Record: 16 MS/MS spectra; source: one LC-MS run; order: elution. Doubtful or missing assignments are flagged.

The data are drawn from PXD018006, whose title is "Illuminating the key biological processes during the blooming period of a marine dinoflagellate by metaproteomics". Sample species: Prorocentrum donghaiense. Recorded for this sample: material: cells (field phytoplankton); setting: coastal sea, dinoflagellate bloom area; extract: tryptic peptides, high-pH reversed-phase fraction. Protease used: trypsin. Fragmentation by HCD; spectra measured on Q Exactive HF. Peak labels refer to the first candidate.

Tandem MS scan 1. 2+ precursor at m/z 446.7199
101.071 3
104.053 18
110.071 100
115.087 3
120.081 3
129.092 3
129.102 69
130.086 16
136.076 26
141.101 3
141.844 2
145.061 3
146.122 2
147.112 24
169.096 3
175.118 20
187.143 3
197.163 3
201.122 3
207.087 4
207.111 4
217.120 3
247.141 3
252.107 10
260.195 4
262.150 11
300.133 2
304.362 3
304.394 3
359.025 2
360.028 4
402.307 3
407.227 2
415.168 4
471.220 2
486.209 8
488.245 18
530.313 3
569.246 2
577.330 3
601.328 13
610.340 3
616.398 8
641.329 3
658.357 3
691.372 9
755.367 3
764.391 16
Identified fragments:
104.053	immonium M
110.071	immonium H
129.102	y1-H2O
130.086	y1-NH3
136.076	immonium Y
147.112	y1
252.107	b2
260.195	y2
407.227	y3
415.168	b3
486.209	b4
569.246	b5-CH4SO
577.330	y5-CH4SO
641.329	y5
691.372	y6-CH4SO
755.367	y6
Putative IDs:
* HNYAM(+15.99)LK | confident
Precursor mass error: -2.3 ppm; Backbone bonds with an ion: 6 of 6; From protein: EF-hand domain-containing protein (PCOR1329_LOCUS32870, A0ABN9SV38); Observed mass: 891.425 Da; Residues the ladder does not order: none

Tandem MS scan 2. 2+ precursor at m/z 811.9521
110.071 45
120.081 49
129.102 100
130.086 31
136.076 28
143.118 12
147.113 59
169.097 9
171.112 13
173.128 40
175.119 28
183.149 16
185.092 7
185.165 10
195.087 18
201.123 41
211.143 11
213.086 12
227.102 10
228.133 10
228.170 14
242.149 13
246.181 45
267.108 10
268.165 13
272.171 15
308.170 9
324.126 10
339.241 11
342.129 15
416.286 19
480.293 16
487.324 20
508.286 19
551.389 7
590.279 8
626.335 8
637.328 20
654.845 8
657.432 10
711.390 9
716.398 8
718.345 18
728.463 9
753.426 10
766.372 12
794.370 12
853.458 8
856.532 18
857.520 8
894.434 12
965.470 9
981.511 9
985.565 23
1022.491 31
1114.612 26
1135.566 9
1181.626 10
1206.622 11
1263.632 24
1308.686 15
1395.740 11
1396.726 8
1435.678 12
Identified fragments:
110.071	immonium H
129.102	y1-H2O
130.086	y1-NH3
143.118	int. IG-CO
147.113	y1
171.112	int. IG
173.128	a2
195.087	int. GH
201.123	b2
228.170	y2-H2O
242.149	int. AGI
246.181	y2
267.108	int. HE
308.170	int. IGH
416.286	y4
480.293	a5
487.324	y5
508.286	b5
626.335	y13++
637.328	b6
654.845	y14++
657.432	y7
711.390	y15++
728.463	y8
766.372	b7
856.532	y10
894.434	b9
965.470	b10
985.565	y11
1022.491	b11
1114.612	y12
1135.566	b12
1206.622	b13
1263.632	b14
1308.686	y14
Putative IDs:
* SIIGHEEGAAGIAGIVK via the M+1 peak | confident
Backbone bonds with an ion: 14 of 16; Observed mass: 1621.890 Da (M+1 peak); Residues the ladder does not order: S1-I2, G8-A9

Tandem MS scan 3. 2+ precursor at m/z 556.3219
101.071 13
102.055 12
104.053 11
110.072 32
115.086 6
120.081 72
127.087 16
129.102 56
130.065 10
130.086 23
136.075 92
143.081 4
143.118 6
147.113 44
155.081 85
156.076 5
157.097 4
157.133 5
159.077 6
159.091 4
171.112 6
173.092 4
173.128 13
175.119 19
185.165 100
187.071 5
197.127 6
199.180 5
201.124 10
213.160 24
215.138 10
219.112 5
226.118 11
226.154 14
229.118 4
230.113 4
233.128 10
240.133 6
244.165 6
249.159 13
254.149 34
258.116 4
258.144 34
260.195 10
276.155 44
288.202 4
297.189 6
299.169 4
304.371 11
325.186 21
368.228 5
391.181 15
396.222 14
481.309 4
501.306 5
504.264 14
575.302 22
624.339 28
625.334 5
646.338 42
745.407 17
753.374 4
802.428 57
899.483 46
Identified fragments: none
Putative IDs: no peptide assigned
Observed mass: 1110.629 Da

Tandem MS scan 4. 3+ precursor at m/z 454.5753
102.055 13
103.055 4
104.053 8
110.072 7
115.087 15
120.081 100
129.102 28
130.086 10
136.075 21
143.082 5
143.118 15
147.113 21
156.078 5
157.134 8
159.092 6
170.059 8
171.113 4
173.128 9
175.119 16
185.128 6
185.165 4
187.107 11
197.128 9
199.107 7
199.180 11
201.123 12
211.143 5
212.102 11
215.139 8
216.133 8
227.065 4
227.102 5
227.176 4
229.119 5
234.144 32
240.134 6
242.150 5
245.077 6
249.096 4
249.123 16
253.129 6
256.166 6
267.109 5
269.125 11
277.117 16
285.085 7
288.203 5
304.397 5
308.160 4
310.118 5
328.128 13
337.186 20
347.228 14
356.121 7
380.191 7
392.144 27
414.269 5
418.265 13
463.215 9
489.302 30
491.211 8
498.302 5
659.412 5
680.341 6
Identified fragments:
102.055	immonium E
115.087	int. AA-CO
120.081	immonium F
129.102	y1-H2O
130.086	y1-NH3
143.082	int. AA
143.118	int. GL-CO
147.113	y1
157.134	int. LA-CO
171.113	int. GL
185.128	int. LA
197.128	int. VP
201.123	y4-NH3++
212.102	int. PN
216.133	y2-H2O
227.065	int. ED-H2O
234.144	y2
242.150	int. GLA
245.077	int. ED
249.123	a2
256.166	int. LAA
269.125	int. PNG
277.117	b2
347.228	y3
392.144	b3
418.265	y4
463.215	a4
489.302	y5
491.211	b4
659.412	y7
Putative IDs:
* FEDVPNGLAALSK via the M+1 peak | probable
Backbone bonds with an ion: 9 of 12; Observed mass: 1360.704 Da (M+1 peak); Residues the ladder does not order: F1-E2, P5-N6, G7-L8

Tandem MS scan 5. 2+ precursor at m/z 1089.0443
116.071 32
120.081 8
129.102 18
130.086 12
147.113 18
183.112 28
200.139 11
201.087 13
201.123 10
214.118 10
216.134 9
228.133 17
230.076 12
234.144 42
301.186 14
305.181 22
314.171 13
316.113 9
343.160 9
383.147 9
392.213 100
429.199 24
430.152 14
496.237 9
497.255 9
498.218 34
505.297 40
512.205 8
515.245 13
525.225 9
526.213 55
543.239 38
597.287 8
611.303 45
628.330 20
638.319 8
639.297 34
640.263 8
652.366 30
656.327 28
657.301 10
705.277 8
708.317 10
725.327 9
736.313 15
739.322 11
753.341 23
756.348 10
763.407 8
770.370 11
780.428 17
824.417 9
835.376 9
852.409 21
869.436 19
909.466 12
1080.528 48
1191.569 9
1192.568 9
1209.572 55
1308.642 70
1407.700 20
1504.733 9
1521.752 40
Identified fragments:
120.081	immonium F
129.102	y1-H2O
130.086	y1-NH3
147.113	y1
183.112	int. IS-H2O
200.139	int. NI-CO
201.087	int. GE(+14.02)
201.123	int. IS
214.118	int. NV
216.134	y2-H2O
228.133	int. NI
230.076	int. DN
234.144	y2
305.181	y3
314.171	b3
316.113	int. GE(+14.02)D
343.160	int. DNI
392.213	y4
429.199	b4
505.297	y5
515.245	a5
525.225	b5-H2O
526.213	b5-NH3
543.239	b5
628.330	a6
638.319	b6-H2O
639.297	b6-NH3
652.366	y6
656.327	b6
753.341	b7-NH3
770.370	b7
780.428	y7
852.409	b8-NH3
869.436	b8
909.466	y8
1080.528	y10
1191.569	y11-H2O
1192.568	y11-H2O M+1
1209.572	y11
1308.642	y12
1407.700	y13
1504.733	y14-NH3
1521.752	y14
Putative IDs:
* LGE(+14.02)DNINVVEGNEQFISASK | likely
* LGED(+14.02)NINVVEGNEQFISASK | unlikely
Same sequence; the site is what is uncertain.
From protein: Serine protease 1 (PRSS1, P00760); Observed mass: 2176.074 Da

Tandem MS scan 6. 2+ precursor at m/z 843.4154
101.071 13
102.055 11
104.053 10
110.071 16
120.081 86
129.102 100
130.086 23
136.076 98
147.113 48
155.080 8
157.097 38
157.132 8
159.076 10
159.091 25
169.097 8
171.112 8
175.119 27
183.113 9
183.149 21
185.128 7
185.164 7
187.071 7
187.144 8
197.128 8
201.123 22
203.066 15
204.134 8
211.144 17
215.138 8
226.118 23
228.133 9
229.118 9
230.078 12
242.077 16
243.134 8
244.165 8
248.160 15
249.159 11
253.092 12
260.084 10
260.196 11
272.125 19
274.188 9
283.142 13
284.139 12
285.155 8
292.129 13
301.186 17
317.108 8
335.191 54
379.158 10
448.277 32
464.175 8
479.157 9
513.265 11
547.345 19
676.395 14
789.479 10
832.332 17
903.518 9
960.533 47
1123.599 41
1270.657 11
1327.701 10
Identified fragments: none
Putative IDs: no peptide assigned
Observed mass: 1684.816 Da

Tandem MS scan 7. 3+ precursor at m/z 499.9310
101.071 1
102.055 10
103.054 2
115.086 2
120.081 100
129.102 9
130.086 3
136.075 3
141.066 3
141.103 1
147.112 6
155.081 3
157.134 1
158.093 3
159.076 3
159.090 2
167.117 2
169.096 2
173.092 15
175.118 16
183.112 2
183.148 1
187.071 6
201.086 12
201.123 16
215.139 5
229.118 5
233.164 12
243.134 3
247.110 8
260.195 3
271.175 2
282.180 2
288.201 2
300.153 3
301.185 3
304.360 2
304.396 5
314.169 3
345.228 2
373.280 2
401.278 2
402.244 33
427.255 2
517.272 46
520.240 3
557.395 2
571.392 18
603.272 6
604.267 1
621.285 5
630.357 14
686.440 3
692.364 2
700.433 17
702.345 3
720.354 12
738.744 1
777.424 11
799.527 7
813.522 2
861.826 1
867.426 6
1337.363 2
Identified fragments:
102.055	immonium E
120.081	immonium F
158.093	y1-NH3
175.118	y1
183.112	int. TV-H2O
201.123	int. TV
229.118	int. ID
271.175	y2-NH3
288.201	y2
345.228	y3
402.244	y4
517.272	y5
520.240	b4
603.272	b5-H2O
604.267	b5-NH3
621.285	b5
630.357	y6
692.364	a6
702.345	b6-H2O
720.354	b6
777.424	y7
867.426	b7
Putative IDs:
* KEDFTVFIDGGIR via the M+1 peak | confident
Backbone bonds with an ion: 9 of 12; Observed mass: 1496.771 Da (M+1 peak); Residues the ladder does not order: K1-F4

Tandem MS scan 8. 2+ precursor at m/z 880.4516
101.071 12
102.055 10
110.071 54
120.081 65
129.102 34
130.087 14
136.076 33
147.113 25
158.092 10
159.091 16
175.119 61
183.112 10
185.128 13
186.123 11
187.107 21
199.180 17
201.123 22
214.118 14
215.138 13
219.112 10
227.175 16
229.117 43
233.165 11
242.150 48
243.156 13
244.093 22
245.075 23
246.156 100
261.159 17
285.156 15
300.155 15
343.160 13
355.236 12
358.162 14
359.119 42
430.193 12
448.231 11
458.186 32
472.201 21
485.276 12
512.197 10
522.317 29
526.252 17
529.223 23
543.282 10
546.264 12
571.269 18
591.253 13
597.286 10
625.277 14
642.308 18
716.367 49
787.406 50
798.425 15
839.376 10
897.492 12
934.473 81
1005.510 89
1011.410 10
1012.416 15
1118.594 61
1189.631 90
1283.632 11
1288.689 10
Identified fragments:
120.081	immonium F
158.092	y1-NH3
175.119	y1
185.128	int. AL
186.123	int. NV-CO
201.123	a2
214.118	int. NV
219.112	int. AF
229.117	b2
242.150	int. AGL
243.156	int. AGL M+1
244.093	int. Q(+0.98)N
245.075	int. DQ(+0.98)
246.156	y2
285.156	int. NVA
343.160	int. Q(+0.98)NV
355.236	int. VALA
358.162	b3
359.119	int. DQ(+0.98)N
458.186	int. DQ(+0.98)NV
472.201	b4
546.264	y5
571.269	b5
625.277	b6-NH3
642.308	b6
716.367	y7
787.406	y8
934.473	y9
1005.510	y10
1118.594	y11
1189.631	y12
1288.689	y13
Putative IDs:
* IDQ(+0.98)NVALAFAGLNADAR | probable
Precursor mass error: -0.8 ppm; Backbone bonds with an ion: 12 of 16; From protein: Proteasome subunit alpha type (PCOR1329_LOCUS60981, A0ABN9VVS4); Observed mass: 1758.889 Da; Residues the ladder does not order: I1-D2, G11-L12, N13-D15

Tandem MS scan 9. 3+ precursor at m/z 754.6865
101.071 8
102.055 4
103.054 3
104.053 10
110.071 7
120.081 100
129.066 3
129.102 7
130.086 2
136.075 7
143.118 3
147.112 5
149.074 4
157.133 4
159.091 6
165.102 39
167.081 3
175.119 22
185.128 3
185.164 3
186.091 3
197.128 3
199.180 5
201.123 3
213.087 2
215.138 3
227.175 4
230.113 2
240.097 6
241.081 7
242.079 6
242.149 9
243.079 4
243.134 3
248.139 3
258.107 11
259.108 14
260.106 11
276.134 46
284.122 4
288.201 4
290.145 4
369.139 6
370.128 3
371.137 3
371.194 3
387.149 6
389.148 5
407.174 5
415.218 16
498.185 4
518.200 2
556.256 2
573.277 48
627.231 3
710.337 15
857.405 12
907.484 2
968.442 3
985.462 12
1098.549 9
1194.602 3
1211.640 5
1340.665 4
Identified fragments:
101.071	immonium Q
102.055	immonium E
104.053	immonium M
110.071	immonium H
120.081	immonium F
159.091	immonium W
175.119	y1
199.180	int. LL-CO
215.138	int. EL-CO
227.175	int. LL
230.113	int. QE-CO
240.097	int. QE-H2O
242.149	int. LQ
243.134	int. EL
248.139	a2
258.107	int. QE
259.108	b2-NH3
260.106	int. QM
276.134	b2
290.145	y2
369.139	int. QEE-H2O
371.137	int. MQE-H2O
371.194	int. QEL
387.149	int. QEE
389.148	int. MQE
407.174	b3
518.200	b4-NH3
556.256	y4-NH3
573.277	y4
710.337	y5
857.405	y6
968.442	y7-NH3
985.462	y7
1098.549	y8
1194.602	y9-NH3
1211.640	y9
1340.665	y10
Putative IDs:
* FQMQEEQELLQFHPWDR via the M+1 peak | confident
Backbone bonds with an ion: 11 of 16; From protein: Ubiquinol-cytochrome c reductase complex 14 kDa protein (PCOR1329_LOCUS30699, A0ABN9SM30); Observed mass: 2261.038 Da (M+1 peak); Residues the ladder does not order: F1-Q2, Q4-Q7, P14-W15

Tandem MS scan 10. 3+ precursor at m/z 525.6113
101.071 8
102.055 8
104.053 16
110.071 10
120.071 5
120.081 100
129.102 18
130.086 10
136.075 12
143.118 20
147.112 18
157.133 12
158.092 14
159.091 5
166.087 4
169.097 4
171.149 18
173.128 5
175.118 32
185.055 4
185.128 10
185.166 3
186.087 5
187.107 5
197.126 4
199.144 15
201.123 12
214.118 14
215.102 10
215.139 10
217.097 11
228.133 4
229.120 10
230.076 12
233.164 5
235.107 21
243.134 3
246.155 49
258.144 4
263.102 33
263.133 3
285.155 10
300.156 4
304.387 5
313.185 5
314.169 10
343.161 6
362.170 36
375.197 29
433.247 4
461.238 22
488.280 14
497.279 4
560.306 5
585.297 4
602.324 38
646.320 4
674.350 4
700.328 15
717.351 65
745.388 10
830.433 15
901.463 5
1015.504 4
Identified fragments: none
Putative IDs: no reliable match
Observed mass: 1573.812 Da

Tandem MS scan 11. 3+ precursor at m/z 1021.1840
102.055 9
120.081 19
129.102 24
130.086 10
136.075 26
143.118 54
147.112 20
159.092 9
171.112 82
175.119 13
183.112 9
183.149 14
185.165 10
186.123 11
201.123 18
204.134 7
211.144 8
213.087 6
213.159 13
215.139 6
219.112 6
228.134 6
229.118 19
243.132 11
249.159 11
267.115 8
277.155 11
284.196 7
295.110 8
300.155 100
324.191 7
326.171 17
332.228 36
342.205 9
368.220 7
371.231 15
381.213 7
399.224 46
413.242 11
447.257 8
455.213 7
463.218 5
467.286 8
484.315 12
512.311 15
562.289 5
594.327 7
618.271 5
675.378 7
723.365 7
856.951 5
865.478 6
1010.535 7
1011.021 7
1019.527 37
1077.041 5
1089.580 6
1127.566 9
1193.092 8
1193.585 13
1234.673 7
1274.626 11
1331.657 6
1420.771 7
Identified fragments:
102.055	immonium E
120.081	immonium F
129.102	y1-H2O
130.086	y1-NH3
136.075	immonium Y
143.118	a2
147.112	y1
171.112	b2
183.112	int. TV-H2O
183.149	int. PI-CO
185.165	int. VL-CO
186.123	int. GK
201.123	int. TV
211.144	int. PI
213.087	int. DP
213.159	int. VL
215.139	int. LE-CO
228.134	int. VQ
229.118	int. EV
243.132	int. LE
249.159	int. LY-CO
267.115	int. YM-CO
277.155	int. LY
295.110	int. YM
300.155	b3
324.191	int. LEV-H2O
326.171	int. DPI
332.228	y3
342.205	int. LEV
371.231	a4
381.213	b4-H2O
399.224	b4
447.257	y4
455.213	int. PIDE
484.315	a5
512.311	b5
594.327	y5
675.378	b6
723.365	y6
856.951	y14++
1010.535	y17-H2O++
1011.021	y17-NH3++
1019.527	y17++
1077.041	y18++
1127.566	y19++
1193.092	y20++
1193.585	y20++ M+1
1274.626	y21++
1420.771	y12
Putative IDs:
* GLEVLYMTDPIDEYTVQQLKEFDGKK via the M+2 peak | confident
Backbone bonds with an ion: 15 of 25; Observed mass: 3060.530 Da (M+2 peak); Residues the ladder does not order: G1-L2, P10-D12, E13-Y14, T15-K20, G24-K25

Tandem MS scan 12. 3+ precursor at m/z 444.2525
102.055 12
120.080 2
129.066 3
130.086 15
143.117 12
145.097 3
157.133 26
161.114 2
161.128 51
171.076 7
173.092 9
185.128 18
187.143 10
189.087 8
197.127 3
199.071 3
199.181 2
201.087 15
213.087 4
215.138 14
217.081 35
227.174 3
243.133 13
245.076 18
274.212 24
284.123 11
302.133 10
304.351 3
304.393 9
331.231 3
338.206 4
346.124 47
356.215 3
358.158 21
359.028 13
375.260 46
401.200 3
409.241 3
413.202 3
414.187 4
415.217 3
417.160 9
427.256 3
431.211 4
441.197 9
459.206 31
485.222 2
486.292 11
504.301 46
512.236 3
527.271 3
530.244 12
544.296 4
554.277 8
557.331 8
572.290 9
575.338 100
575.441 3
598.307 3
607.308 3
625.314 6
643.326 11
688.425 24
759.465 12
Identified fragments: none
Putative IDs: no peptide assigned
Observed mass: 1329.736 Da

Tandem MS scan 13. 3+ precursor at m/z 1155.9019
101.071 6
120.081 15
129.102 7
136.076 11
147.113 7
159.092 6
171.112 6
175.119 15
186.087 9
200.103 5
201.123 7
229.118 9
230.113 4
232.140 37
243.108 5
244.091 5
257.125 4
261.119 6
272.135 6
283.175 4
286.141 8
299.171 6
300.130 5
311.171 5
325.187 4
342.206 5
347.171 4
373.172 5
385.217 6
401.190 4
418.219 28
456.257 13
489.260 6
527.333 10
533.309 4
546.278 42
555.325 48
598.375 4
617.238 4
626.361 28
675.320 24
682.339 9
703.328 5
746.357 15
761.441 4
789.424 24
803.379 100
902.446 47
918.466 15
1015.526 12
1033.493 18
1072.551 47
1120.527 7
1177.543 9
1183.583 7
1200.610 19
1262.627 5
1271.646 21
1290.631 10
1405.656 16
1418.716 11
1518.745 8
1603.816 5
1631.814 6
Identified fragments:
101.071	immonium Q
120.081	immonium F
136.076	immonium Y
159.092	immonium W
171.112	int. AV
175.119	y1
186.087	int. GQ
200.103	int. AQ
201.123	int. DL-CO
229.118	int. DL
232.140	y2
257.125	int. AQG
272.135	b2
286.141	int. GID
299.171	int. QGL
300.130	int. NGQ
347.171	int. QFA
373.172	int. DSGI
385.217	b3
401.190	y3-NH3
418.219	y3
456.257	b4
489.260	y4
527.333	a5
546.278	y5
555.325	b5
626.361	b6
675.320	y6
703.328	b13++
746.357	y7
789.424	b7
803.379	y8
902.446	y9
918.466	b8
1015.526	y10
1033.493	b9
1072.551	y11
1120.527	b10
1177.543	b11
1183.583	y12-NH3
1200.610	y12
1271.646	y13
1290.631	b12
1405.656	b13
1418.716	y14
1518.745	b14
1631.814	b15
Putative IDs:
* RDLAVAYEDSGIDLLDNGQFAQGLVGAEGAWGR via the M+2 peak | likely
* RDLAVAYEDSGIDLLDN(+0.98)GQFAQGLVGAEGAWGR via the M+1 peak | unlikely
Deamidation and a 13C precursor both add about 1 Da.
Observed mass: 3464.684 Da (M+2 peak)

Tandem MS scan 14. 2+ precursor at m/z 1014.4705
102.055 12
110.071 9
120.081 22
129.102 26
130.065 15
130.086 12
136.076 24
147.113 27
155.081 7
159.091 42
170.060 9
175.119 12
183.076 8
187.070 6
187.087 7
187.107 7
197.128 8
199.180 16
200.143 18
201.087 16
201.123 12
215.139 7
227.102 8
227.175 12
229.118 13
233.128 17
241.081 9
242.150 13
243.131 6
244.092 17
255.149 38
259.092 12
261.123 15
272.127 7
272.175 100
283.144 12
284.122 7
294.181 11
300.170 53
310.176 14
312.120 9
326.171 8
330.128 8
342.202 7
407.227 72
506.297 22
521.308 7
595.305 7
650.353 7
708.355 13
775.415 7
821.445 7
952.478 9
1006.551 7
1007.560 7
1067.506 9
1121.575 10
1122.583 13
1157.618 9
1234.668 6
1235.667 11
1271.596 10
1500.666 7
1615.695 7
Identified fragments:
102.055	a1
120.081	immonium F
129.102	y1-H2O
130.086	y1-NH3
147.113	y1
159.091	immonium W
183.076	b2-H2O
201.087	b2
294.181	y2
312.120	b3-H2O
330.128	b3
342.202	int. LVE
521.308	y4
650.353	y5
1006.551	y9
1007.560	y9 M+1
1121.575	y10
1122.583	y10 M+1
1234.668	y11
1235.667	y11 M+1
Putative IDs:
* EAEEWM(+15.99)IDSGLVENLFK via the M+2 peak | probable
Backbone bonds with an ion: 9 of 16; From protein: 50S ribosomal protein L17 (PCOR1329_LOCUS36872, A0ABN9T9C5); Observed mass: 2026.926 Da (M+2 peak); Residues the ladder does not order: E1-A2, E4-M6, S9-V12, N14-L15

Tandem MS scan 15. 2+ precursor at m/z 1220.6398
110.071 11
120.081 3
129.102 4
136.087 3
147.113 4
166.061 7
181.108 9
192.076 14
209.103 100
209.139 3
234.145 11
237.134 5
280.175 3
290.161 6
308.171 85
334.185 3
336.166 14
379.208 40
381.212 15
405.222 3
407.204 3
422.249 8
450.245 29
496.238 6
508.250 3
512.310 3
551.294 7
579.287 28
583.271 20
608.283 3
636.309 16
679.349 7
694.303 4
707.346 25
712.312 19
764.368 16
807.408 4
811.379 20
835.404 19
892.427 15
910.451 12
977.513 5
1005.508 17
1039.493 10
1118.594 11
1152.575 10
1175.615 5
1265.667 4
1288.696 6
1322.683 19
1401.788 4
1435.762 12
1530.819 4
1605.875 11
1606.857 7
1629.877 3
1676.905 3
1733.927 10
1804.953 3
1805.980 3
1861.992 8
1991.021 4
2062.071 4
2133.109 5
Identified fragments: none
Putative IDs: not identified
Observed mass: 2439.265 Da

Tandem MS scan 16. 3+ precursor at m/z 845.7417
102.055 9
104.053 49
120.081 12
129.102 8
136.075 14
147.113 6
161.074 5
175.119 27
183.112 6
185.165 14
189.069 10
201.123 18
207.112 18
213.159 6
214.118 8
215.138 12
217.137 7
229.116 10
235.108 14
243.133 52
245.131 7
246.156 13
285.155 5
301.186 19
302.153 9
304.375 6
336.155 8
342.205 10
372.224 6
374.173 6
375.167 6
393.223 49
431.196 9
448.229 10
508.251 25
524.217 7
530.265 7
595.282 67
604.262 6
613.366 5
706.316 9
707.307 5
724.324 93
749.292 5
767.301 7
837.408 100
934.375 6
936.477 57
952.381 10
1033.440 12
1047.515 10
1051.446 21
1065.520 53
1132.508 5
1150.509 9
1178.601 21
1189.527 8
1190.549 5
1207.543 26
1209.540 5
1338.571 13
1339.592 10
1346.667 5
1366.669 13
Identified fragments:
102.055	immonium E
104.053	immonium M
120.081	immonium F
136.075	immonium Y
161.074	int. GM-CO
175.119	y1
185.165	int. VI-CO
189.069	int. GM
201.123	int. EV-CO
207.112	a2
213.159	int. VI
214.118	int. GGV
215.138	int. LE-CO
229.116	int. EV
235.108	b2
243.133	int. LE
246.156	y2
285.155	int. AGGV
336.155	b3
375.167	b4-H2O
393.223	y3
508.251	y4
524.217	b5
595.282	y5
706.316	y6-H2O
724.324	y6
749.292	b8-H2O
767.301	b8
837.408	y7
934.375	b11-H2O
936.477	y8
952.381	b11
1033.440	b12-H2O
1047.515	y9-H2O
1051.446	b12
1065.520	y9
1132.508	b13-H2O
1150.509	b13
1178.601	y10
1189.527	b14-H2O
1207.543	b14
Putative IDs:
* AYTGMGGEAGGVVGM(+15.99)LEVIESDFAR via the M+3 peak | probable
Backbone bonds with an ion: 18 of 24; From protein: Uncharacterized protein (PCOR1329_LOCUS75424, A0ABN9XDU6); Observed mass: 2534.203 Da (M+3 peak); Residues the ladder does not order: A1-Y2, G4-M5, G6-E8, A9-G11